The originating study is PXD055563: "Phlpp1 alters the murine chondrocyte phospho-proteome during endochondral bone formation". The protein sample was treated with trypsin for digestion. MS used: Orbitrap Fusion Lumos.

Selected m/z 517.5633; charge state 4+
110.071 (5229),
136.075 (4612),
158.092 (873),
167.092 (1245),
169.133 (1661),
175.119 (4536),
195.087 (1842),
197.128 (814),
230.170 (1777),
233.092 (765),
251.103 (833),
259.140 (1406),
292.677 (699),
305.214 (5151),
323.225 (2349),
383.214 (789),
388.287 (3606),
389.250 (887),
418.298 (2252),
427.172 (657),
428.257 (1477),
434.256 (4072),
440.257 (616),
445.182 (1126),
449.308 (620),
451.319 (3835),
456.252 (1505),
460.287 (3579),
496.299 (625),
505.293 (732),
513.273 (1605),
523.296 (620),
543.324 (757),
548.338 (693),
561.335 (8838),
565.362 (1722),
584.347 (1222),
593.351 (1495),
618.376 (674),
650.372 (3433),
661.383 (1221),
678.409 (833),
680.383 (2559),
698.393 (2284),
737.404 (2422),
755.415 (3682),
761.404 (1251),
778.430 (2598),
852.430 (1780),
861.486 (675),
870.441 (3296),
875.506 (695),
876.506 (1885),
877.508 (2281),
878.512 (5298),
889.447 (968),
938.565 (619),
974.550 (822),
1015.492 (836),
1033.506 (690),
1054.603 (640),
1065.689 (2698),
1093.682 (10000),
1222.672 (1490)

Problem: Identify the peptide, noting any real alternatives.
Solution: (tmtpro)-ELNK(tmtpro)PVQGPLAHR
P(correct): 99%

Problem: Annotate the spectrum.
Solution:
- 110.071: imm H
- 158.092: y1-NH3
- 175.119: y1
- 305.214: tag ion
- 383.214: y3
- 434.256: b1
- 496.299: y4
- 593.351: y5
- 650.372: y6
- 661.383: b3
- 761.404: y7-NH3
- 778.430: y7
- 974.550: y9
- 1065.689: a4
- 1093.682: b4

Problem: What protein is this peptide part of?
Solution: von Willebrand factor A domain-containing protein 5A (Vwa5a, Q99KC8), residues 594 to 606.

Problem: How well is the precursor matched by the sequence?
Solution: theoretical_mz=517.5634; error=-0.2 ppm.

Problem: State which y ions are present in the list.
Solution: y1, y3, y4, y5, y6, y7 and y9.